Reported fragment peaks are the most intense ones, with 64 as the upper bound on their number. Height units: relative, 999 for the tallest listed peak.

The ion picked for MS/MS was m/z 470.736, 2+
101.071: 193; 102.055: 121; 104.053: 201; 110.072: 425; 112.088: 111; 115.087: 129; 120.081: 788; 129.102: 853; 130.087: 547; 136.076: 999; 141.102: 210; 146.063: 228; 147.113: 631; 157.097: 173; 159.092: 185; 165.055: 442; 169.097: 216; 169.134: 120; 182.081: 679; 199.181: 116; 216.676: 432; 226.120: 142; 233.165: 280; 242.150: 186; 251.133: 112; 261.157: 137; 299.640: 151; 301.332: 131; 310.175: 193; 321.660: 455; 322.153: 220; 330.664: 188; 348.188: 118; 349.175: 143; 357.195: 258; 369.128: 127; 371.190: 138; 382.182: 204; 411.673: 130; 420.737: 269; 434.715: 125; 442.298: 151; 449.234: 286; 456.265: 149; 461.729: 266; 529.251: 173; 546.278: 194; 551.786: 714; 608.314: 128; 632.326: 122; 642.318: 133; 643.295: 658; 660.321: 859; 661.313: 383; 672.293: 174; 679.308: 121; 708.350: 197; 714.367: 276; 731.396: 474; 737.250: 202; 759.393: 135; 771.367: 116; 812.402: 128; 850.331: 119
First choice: QNRFNVY
Est. probability: 0.90
Chemical formula: C42H61N13O12
Calculated monoisotopic mass: 939.4563 Da
Cleavages seen: 4 of 6
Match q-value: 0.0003
From protein: Brevican core protein (Bcan, Q61361)
Protein's organism: Mus musculus
Measured neutral mass: 939.457 Da
Termini: one end was not made by the enzyme
Stretches of unproven order: N2-F4
Identified fragments: 101.07 a1, 112.09 imm(R-NH3), 120.08 imm(F), 136.08 imm(Y), 182.08 y1, 321.66 b5-H2O^2, 322.15 b5-NH3^2, 330.66 b5^2, 371.19 b6-H2O^2, 382.18 b3-NH3, 461.73 precursor-H2O^2, 529.25 b4-NH3, 546.28 b4, 632.33 a5, 643.30 b5-NH3, 660.32 b5, 731.40 a6, 759.39 b6, 812.40 y6

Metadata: Taxonomy: Mus musculus. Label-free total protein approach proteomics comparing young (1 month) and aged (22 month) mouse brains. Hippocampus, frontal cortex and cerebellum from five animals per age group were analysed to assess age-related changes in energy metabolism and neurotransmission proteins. Sample details: strain: C57BL/10J; extract: SDS lysate, MED FASP LysC and trypsin digest. Proteins were cut into peptides with trypsin. Instrument: Q Exactive HF (fragmentation by HCD).